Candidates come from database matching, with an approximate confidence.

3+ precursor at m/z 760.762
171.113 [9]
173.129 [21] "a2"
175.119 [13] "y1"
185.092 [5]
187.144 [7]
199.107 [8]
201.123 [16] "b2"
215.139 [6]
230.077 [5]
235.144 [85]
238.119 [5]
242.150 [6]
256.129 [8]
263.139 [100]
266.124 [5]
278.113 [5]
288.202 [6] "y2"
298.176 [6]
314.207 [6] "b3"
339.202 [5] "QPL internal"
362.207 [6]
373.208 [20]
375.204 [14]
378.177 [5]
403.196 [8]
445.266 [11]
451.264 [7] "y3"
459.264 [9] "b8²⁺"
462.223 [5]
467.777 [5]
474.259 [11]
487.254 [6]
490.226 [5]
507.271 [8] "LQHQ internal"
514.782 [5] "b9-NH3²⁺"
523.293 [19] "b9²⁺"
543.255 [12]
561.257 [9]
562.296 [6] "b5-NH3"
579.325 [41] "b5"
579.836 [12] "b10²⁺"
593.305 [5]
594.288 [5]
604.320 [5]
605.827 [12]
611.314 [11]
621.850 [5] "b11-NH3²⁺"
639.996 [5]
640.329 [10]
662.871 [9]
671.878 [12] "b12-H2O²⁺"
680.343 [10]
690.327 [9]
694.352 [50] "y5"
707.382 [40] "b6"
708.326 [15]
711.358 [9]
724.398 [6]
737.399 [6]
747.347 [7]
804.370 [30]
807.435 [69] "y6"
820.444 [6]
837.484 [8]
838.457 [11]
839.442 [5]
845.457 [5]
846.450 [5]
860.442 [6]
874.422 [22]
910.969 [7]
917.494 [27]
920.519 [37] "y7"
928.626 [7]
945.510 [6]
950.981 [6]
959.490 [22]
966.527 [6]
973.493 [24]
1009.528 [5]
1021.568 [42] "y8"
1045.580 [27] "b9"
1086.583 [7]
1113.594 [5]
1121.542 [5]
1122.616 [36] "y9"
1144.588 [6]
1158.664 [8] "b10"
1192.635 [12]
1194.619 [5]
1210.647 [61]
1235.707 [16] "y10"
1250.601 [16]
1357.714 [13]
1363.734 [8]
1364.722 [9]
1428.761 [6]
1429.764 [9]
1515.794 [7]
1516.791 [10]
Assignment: SLLQHQPLQLTTLLDQYIR, probability 99%
Modified residues: none
Formula: C103H170N28O30
From protein: Large ribosomal subunit protein uL10m (MRPL10, Q7Z7H8)
Residues: 220-238
Organism: Homo sapiens
Measured neutral mass: 2279.264 Da
Order not fixed by the main ion series: S1-L2, Q4-H5, P7-L8, D15-Q16

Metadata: Taxonomy: Homo sapiens. The sample: run type: fraction series; strain: Hep3B; material: cells; health: hepatocellular carcinoma; method: Q Exactive, data-dependent LC-MS/MS; fraction: fraction 19. Fragmentation by HCD.